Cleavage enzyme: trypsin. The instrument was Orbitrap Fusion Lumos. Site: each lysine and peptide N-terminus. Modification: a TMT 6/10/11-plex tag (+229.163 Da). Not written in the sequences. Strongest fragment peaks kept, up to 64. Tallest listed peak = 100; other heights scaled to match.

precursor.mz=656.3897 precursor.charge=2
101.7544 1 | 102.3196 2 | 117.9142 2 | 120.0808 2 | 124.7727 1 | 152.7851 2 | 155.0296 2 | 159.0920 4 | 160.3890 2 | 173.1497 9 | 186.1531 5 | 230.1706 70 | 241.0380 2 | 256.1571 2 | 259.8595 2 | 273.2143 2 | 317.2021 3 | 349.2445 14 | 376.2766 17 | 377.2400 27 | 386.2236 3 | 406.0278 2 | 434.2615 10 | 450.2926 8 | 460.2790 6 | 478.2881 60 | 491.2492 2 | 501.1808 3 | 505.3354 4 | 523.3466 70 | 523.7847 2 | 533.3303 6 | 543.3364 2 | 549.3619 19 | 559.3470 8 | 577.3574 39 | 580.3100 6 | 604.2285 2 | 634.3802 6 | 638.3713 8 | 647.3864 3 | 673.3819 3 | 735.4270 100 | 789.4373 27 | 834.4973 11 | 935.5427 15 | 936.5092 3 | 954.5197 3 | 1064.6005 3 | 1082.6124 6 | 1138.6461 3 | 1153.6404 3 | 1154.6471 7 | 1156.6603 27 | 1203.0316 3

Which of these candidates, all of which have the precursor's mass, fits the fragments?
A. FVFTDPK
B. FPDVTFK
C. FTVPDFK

FTVPDFK (C). Matched b and y ions per candidate: 4 for A, 6 for B and 11 for C.

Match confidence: very high
Peak annotations:
376.2766 → y1
523.3466 → y2
638.3713 → y3
735.4270 → y4
834.4973 → y5
935.5427 → y6
377.2400 → b1
478.2881 → b2
577.3574 → b3
789.4373 → b5
936.5092 → b6
505.3354 → y2-H2O
460.2790 → b2-H2O
559.3470 → b3-H2O
349.2445 → a1
450.2926 → a2
549.3619 → a3
647.3864 → prec-H2O^2
120.0808 → imm F
230.1706 → intact tag